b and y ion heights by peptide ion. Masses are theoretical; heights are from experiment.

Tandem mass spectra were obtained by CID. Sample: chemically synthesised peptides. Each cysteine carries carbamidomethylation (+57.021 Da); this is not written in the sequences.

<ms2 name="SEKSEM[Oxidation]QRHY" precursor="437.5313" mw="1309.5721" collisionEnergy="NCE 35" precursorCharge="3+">
<mz>182.081 217.082 281.129 302.154 319.140 345.177 354.647 375.671 418.676 475.241 483.709 496.727 547.756 561.251 565.256 603.300 612.277 708.287 750.335 836.345 879.378 966.410 992.447</mz>
<I>133 143 6 9 29 19 2 73 66 39 400 49 999 38 390 42 75 3 2 1 3 5 7</I>
<ion>"y1" "b2" "b5++" "y4++" "y2" "b3" "b6++" "y5++" "b7++" "y3" "y7++" "b8++" "y8++" "b5" "b9++" "y4" "y9++" "b6" "y5" "b7" "y6" "y7" "b8"</ion>
</ms2>

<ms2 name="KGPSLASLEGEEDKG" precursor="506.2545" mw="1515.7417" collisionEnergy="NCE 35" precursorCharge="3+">
<mz>160.084 186.124 204.134 224.606 242.150 277.668 283.176 289.127 317.638 319.161 321.184 370.208 377.727 382.159 438.701 442.248 448.204 470.759 483.293 517.735 535.280 554.330 577.246 599.801 617.794 634.268 641.362 657.315 666.320 694.831 721.362 754.446 763.310 876.395 883.488 940.510 963.427 1034.464 1069.552 1198.595 1313.622</mz>
<I>1 5 29 5 8 25 4 21 170 80 25 7 146 128 76 999 194 143 84 13 130 80 116 91 3 737 140 179 16 83 321 217 238 11 122 14 10 2 4 1 2</I>
<ion>"y3++" "b2" "y2" "y4++" "b5++" "b6++" "b3" "y5++" "y6++" "y3" "b7++" "b4" "b8++" "y7++" "y8++" "b9++" "y4" "b10++" "b5" "y10++" "b11++" "b6" "y5" "b12++" "y12++" "y6" "b7" "b13++" "y13++" "y14++" "b14++" "b8" "y7" "y8" "b9" "b10" "y9" "y10" "b11" "b12" "b13"</ion>
</ms2>

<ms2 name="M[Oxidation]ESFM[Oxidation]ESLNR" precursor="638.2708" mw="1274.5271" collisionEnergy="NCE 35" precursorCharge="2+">
<mz>277.085 289.162 364.117 383.182 402.246 456.716 489.278 500.232 511.186 564.753 618.321 658.221 765.356 787.264 874.296 912.424 987.380 999.456 1101.423 1128.499</mz>
<I>327 218 156 42 235 14 520 67 48 30 446 97 431 222 64 466 105 999 77 49</I>
<ion>"b2" "y2" "b3" "y6++" "y3" "y7++" "y4" "y8++" "b4" "y9++" "y5" "b5" "y6" "b6" "b7" "y7" "b8" "y8" "b9" "y9"</ion>
</ms2>